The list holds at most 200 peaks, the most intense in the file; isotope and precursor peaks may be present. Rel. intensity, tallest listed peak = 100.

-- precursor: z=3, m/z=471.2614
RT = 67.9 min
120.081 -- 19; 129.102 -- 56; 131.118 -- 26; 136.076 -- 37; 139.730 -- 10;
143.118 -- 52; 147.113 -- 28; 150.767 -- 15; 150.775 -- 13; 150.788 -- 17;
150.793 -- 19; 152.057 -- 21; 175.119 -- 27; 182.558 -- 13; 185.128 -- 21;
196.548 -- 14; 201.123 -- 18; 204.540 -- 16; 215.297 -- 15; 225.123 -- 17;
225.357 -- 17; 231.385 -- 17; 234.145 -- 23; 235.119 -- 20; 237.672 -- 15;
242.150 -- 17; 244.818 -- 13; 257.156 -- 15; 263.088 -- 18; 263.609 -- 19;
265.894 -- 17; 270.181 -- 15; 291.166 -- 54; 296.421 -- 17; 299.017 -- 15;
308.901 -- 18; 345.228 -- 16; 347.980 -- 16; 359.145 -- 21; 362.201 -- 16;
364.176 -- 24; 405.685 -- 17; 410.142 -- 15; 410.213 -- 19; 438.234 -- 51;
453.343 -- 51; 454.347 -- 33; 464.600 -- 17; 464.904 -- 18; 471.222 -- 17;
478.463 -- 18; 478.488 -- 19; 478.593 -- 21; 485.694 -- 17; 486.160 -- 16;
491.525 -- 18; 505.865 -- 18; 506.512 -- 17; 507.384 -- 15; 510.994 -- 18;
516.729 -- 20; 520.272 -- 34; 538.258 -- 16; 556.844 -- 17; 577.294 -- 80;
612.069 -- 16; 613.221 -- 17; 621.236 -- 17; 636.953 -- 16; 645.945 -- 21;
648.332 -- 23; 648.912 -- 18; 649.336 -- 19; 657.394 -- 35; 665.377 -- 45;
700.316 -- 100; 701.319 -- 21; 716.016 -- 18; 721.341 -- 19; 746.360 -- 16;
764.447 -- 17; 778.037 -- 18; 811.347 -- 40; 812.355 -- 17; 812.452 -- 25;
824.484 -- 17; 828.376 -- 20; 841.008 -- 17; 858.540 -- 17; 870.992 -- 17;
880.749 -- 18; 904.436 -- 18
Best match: HPFLIGVAGGTASGK
ID confidence: secure, 99%
Competing matches: nothing close
Mods: none
Molecular formula: C64H102N18O18
Mass error: +0.3 ppm
Intensity explained: 21%
Bonds covered: 8 of 14
Source protein: Uridine kinase (CHLRE_16g681850v5, A0A2K3CV13)
Residues the ladder does not order: H1-P2, F3-G6, G10-T11, S13-G14
Peak labels:
- 577.29: y7
- 129.10: y1-H2O
- 291.17: y3
- 665.38: b6
- 520.27: y6
- 147.11: y1
- 364.18: b3-H2O
- 648.33: y8
- 235.12: b2
- 649.34: y8 M+1
- 120.08: F immonium
- 764.45: b7
- 362.20: y4

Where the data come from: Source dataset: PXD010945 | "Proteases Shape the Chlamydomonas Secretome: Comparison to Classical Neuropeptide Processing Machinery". Species of origin: Chlamydomonas reinhardtii. Sample conditions: material: soluble secretome of mating gametes; extract: SDS-PAGE gel slice, tryptic digest. Proteolysis: trypsin. The mass spectrometer was Orbitrap Fusion.